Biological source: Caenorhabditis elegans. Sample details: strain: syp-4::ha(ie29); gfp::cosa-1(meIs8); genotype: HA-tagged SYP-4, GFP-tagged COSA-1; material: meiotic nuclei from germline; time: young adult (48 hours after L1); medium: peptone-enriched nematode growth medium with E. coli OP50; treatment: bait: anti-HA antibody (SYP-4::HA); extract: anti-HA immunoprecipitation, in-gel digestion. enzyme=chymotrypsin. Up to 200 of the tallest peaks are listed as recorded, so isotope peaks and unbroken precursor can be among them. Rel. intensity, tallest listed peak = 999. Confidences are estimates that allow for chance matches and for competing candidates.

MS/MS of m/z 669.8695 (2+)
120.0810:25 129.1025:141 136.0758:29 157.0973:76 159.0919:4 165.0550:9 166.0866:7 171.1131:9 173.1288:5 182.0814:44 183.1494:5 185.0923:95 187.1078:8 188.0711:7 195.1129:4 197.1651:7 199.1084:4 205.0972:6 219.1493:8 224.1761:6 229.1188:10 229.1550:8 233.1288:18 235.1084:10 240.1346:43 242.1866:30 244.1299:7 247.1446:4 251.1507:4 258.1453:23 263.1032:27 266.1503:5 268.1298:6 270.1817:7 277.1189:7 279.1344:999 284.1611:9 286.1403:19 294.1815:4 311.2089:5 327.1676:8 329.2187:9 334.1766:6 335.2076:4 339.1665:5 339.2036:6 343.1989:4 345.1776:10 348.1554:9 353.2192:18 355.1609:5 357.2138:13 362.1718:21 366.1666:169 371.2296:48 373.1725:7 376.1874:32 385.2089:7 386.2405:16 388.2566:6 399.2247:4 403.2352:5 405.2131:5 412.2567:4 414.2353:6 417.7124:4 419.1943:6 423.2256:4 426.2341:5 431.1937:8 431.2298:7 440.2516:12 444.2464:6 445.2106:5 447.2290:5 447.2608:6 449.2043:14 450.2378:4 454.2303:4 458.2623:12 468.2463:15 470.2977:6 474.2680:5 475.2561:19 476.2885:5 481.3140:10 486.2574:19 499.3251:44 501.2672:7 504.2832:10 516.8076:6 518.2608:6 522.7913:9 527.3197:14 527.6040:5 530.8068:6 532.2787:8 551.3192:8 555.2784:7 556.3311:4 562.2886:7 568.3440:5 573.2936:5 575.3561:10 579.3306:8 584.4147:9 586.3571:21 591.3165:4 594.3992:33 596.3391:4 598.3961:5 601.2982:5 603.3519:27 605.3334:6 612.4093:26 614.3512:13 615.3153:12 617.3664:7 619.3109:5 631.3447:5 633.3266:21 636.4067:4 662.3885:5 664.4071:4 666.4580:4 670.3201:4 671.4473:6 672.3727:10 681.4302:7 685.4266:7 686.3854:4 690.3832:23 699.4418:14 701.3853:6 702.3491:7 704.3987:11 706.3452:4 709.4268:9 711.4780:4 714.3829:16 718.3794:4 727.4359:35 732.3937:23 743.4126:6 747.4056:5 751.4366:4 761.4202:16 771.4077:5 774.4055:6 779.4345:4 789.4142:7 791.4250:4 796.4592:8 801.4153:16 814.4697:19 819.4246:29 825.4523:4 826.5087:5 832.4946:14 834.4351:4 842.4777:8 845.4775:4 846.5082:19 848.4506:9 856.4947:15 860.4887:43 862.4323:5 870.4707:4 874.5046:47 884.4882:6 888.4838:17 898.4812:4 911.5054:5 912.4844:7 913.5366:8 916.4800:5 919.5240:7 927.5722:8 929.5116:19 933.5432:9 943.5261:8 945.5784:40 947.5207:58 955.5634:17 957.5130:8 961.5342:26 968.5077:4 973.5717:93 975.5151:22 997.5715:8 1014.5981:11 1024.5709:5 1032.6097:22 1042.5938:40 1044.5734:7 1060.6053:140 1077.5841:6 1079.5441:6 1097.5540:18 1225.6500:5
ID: IKEKIDFVSPY
ID confidence: very strong
Molecular formula: C64H99N13O18
Matched intensity: 65%
Measured neutral mass: 1337.724 Da
Specificity: one end was not made by the enzyme
Marked peaks: y1 (182.08), y2 (279.13), y3 (366.17), y8 (968.51), y9 (1097.55), y10 (1225.65), b2 (242.19), b3 (371.23), b4 (499.33), b5 (612.41), b6 (727.44), b7 (874.50), b8 (973.57), b9 (1060.61), b9++ (530.81), b10++ (579.33), y3-H2O (348.16), y4-H2O (447.23), y9-H2O (1079.54), b2-H2O (224.18), b3-H2O (353.22), b4-H2O (481.31), b5-H2O (594.40), b6-H2O (709.43), b7-H2O (856.49), b8-H2O (955.56), b9-H2O (1042.59), a5 (584.41), a6 (699.44), a7 (846.51), a8 (945.58), a9 (1032.61), int(SP-CO) (157.10), int(SP) (185.09), int(VS) (187.11), int(FV-CO) (219.15), int(ID) (229.12), int(DF-CO) (235.11), int(KE-H2O) (240.13), int(FV) (247.14), int(KE) (258.15), int(DF) (263.10), int(VSP-H2O) (266.15), int(VSP) (284.16), int(FVS) (334.18), int(KID) (357.21), int(DFV) (362.17), int(IDF) (376.19), int(KEK) (386.24), int(FVSP) (431.23), int(DFVS) (449.20), int(IDFV) (475.26), int(EKID) (486.26), int(KIDF) (504.28), Imm-F (120.08), Imm-Y (136.08)